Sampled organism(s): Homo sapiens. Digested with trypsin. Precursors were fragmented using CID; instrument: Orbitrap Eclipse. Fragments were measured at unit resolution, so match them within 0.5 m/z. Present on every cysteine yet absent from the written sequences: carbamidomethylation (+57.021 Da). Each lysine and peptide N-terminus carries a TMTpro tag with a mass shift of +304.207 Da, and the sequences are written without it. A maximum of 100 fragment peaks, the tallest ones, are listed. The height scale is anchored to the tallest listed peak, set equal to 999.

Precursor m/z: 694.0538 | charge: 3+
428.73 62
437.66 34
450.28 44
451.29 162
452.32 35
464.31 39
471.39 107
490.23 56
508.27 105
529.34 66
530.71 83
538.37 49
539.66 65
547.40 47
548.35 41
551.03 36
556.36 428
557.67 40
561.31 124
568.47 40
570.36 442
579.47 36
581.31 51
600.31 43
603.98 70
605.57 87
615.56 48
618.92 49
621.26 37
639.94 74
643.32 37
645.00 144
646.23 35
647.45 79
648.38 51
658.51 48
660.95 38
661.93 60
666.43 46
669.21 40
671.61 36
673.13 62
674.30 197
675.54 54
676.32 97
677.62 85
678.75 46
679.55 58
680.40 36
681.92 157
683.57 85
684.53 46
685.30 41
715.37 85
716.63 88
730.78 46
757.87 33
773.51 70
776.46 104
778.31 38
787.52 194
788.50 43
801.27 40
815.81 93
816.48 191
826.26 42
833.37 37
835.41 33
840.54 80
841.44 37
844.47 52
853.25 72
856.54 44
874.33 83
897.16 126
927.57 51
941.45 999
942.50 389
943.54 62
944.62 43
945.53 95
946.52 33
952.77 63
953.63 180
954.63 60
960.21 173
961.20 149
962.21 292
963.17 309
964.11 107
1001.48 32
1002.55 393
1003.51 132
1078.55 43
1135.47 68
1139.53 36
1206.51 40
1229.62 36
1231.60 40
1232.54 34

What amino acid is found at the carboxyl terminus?
Arginine, i.e. R.

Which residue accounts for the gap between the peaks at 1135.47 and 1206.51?
Between the peaks lies a gap of 71.04, matching alanine (A), for which the residue mass is 71.04.

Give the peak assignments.
529.34 y(4), 715.37 y(6) +GE, 941.45 y(8) +PE, 471.39 y(8)^2, 1078.55 y(9) +H, 1135.47 y(10) +G, 1206.51 y(11) +A, 561.31 b(3) +AQG, 787.52 b(5) +LL, 945.53 b(7) +SA, 1002.55 b(8) +G, 1139.53 b(9) +H, 570.36 b(9)^2, 683.57 b(11)^2 +PE, 776.46 b(13)^2 +GE, 897.16 b(15)^2 +QI, 953.63 b(16)^2 +I, 530.71 y(9)-H2O^2, 927.57 b(7)-H2O, 674.30 b(4) or b(11)-H2O^2, 788.50 b(5)+i, 942.50 y(8)+i, 946.52 b(7)+i, 1003.51 b(8)+i

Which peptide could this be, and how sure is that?
AQGLLSAGHPEGEQIIR - very strong

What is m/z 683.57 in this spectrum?
That's b(11)^2 at m/z 683.57, in other words the first 11 residues (AQGLLSAGHPE), charge 2+.

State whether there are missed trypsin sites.
Zero missed sites.